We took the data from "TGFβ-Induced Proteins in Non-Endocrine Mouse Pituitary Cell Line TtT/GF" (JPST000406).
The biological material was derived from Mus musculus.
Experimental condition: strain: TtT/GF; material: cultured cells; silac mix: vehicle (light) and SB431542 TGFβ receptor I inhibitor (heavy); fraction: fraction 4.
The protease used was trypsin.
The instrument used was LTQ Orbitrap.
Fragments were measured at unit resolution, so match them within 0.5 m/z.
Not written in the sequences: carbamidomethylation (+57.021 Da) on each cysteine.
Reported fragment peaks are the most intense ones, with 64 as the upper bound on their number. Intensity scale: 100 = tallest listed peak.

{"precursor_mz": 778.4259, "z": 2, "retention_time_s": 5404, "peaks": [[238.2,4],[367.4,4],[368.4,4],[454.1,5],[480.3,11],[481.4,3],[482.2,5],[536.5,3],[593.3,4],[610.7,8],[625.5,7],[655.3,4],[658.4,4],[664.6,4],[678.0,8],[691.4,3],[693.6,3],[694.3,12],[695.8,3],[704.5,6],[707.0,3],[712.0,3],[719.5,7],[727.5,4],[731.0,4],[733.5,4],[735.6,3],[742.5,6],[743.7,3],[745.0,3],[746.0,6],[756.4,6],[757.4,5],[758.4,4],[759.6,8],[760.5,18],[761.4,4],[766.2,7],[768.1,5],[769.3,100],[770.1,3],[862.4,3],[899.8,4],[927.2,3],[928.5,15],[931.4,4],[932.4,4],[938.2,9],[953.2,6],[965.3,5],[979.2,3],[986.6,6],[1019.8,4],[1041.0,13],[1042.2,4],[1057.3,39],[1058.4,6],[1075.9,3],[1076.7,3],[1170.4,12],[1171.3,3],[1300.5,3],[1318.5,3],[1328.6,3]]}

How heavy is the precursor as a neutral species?
It is 1554.837 Da, since (m/z − 1.00728) × 2 gives that value.

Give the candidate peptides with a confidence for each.
QGSLIEFSTILEGR[Label:13C(6)] [99%]

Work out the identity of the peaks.
238.2 y(2); 480.3 y(4); 593.3 y(5); 694.3 y(6); 928.5 y(8); 1057.3 y(9); 1170.4 y(10); 862.4 b(8); 1318.5 b(12); 482.2 b(5)-NH3; 769.3 prec-H2O^2; 481.4 y(4) isotope; 1171.3 y(10) isotope